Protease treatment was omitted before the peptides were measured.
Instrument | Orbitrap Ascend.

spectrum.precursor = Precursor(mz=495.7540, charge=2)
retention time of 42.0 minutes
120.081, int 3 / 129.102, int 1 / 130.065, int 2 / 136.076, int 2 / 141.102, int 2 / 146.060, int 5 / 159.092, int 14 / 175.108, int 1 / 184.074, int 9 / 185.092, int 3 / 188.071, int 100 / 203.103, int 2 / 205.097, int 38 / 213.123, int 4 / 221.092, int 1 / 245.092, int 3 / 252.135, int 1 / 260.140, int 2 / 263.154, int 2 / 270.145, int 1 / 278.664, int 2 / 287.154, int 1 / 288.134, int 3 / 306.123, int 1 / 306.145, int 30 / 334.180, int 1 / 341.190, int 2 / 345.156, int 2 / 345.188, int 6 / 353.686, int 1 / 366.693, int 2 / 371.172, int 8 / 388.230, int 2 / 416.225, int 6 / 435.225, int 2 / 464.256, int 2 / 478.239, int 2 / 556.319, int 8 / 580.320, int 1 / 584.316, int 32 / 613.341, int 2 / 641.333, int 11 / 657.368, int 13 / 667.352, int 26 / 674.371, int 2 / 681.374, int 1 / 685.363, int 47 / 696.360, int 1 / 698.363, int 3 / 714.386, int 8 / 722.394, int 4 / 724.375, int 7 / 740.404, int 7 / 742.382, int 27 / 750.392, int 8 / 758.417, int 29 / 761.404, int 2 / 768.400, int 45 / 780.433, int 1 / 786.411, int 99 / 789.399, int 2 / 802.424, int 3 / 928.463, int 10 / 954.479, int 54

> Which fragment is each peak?
159.092 = Imm-W; 175.108 = int. TT-CO; 185.092 = int. TT-H2O; 203.103 = int. TT; 205.097 = y1; 252.135 = int. PAT-H2O; 270.145 = int. PAT; 288.134 = y2-H2O; 306.145 = y2; 334.180 = b7-H2O++; 345.188 = b3; 388.230 = a4; 416.225 = b4; 556.319 = a6; 584.316 = b6; 657.368 = a7; 667.352 = b7-H2O; 685.363 = b7; 758.417 = a8; 768.400 = b8-H2O; 786.411 = b8; 802.424 = y7

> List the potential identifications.
STRAPATTW (near certain, 99%)

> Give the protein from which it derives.
Armadillo repeat-containing X-linked protein 1 (ARMCX1, Q9P291), residues 177 to 185.

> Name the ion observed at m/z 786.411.
The peak at m/z 786.411 is the ion b8, which here means the first 8 residues (STRAPATT), charge 1+.

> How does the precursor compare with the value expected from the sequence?
Theoretical m/z = 495.7538, thus error = +0.4 ppm.